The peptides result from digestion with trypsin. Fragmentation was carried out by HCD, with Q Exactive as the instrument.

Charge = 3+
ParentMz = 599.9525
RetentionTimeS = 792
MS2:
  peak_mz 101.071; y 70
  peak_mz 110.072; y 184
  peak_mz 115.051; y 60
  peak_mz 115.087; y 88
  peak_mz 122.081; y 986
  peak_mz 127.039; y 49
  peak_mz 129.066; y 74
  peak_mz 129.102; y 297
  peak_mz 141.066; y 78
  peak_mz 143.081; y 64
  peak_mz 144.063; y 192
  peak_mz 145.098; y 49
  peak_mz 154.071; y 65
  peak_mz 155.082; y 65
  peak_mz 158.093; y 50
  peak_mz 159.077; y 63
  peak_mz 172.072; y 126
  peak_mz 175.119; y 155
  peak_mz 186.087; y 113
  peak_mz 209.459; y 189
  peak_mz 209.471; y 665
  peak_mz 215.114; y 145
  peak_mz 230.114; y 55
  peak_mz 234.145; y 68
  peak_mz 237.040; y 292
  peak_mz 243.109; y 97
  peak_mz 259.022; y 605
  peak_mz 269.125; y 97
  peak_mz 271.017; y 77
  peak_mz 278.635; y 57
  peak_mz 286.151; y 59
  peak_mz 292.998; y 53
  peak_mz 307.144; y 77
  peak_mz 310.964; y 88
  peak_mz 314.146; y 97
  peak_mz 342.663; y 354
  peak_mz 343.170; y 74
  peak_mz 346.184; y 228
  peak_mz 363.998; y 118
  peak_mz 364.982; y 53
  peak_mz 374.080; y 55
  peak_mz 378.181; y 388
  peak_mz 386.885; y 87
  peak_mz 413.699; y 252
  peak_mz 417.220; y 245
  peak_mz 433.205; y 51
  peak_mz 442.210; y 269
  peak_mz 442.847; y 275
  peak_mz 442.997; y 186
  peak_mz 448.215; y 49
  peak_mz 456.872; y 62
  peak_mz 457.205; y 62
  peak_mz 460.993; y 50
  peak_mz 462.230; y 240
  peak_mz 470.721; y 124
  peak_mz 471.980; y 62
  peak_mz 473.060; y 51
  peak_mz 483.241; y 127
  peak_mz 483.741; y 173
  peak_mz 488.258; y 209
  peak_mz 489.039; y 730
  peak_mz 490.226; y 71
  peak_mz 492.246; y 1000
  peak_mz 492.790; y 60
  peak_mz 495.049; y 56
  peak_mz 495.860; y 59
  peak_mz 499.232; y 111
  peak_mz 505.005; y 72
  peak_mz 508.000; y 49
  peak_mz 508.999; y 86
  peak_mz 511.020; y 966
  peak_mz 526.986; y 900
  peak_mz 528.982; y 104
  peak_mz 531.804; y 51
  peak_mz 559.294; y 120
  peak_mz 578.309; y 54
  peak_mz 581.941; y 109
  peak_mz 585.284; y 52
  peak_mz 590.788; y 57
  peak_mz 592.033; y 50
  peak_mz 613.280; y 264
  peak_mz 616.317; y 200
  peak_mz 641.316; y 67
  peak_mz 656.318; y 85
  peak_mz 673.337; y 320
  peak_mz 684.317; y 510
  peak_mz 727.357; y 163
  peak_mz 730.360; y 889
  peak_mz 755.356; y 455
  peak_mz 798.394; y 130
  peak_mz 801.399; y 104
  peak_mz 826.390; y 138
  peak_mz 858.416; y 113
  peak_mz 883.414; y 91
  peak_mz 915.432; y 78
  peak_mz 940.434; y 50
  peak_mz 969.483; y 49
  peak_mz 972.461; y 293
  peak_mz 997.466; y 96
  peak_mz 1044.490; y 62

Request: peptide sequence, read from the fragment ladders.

The precursor is at m/z 599.9525, its charge is 3+, and its neutral mass is 1796.836 Da.

Starting from water plus a proton (19.018), the y series reads from the C-terminus:
y1 175.119: +156.101 = R
y? 346.184: +171.065 = a gap that may be G + N (this step gives no order)
y? 417.220: +71.036 = A
y? 488.258: +71.038 = A
y? 559.294: +71.036 = A
y? 616.317: +57.023 = G
y? 673.337: +57.020 = G
y? 730.360: +57.023 = G
y? 801.399: +71.039 = A
y? 858.416: +57.017 = G
y? 915.432: +57.016 = G
y? 972.461: +57.029 = G
Going from the last y ion to the whole peptide (MH+): 825.38 = an unresolved gap

Beginning at a proton (1.007), read the b ions from the N-terminus:
b? 499.232: +498.225 = an unresolved gap
b? 613.280: +114.048 = maybe N, or G + G
b? 684.317: +71.037 = A
b? 755.356: +71.039 = A
b? 826.390: +71.034 = A
b? 883.414: +57.024 = G
b? 940.434: +57.020 = G

Result: [gap 498.225][gap 114.048]AAAGGGAGGGAAA[gap 171.065]R, incomplete where a mass is shown.

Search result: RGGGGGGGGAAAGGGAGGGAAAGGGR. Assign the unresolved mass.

RGGGGGG accounts for the 498.225 gap (calc. 498.230).
GG accounts for the 114.048 gap (calc. 114.043).
GGG accounts for the 171.065 gap (calc. 171.064).
Total: 1796.837 Da calculated, 1796.836 Da from the precursor.

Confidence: 0.99
Fragment ions: y1-NH3+ (158.093) | int GGG (172.072) | y1+ (175.119) | int GGA (186.087) | y2-NH3+ (215.114) | int GGGA (243.109) | b8++ (278.635) | b9++ (307.144) | b10++ (342.663) | y4+ (346.184) | b11++ (378.181) | b12++ (413.699) | y5+ (417.220) | b13-H2O++ (433.205) | b14++ (470.721) | y6+ (488.258) | b15-H2O++ (490.226) | b7+ (499.232) | y7+ (559.294) | a9+ (585.284) | b9+ (613.280) | y8+ (616.317) | a10+ (656.318) | y9+ (673.337) | b10+ (684.317) | a11+ (727.357) | y10+ (730.360) | b11+ (755.356) | a12+ (798.394) | y11+ (801.399) | b12+ (826.390) | y12+ (858.416) | b13+ (883.414) | y13+ (915.432) | b14+ (940.434) | y14+ (972.461)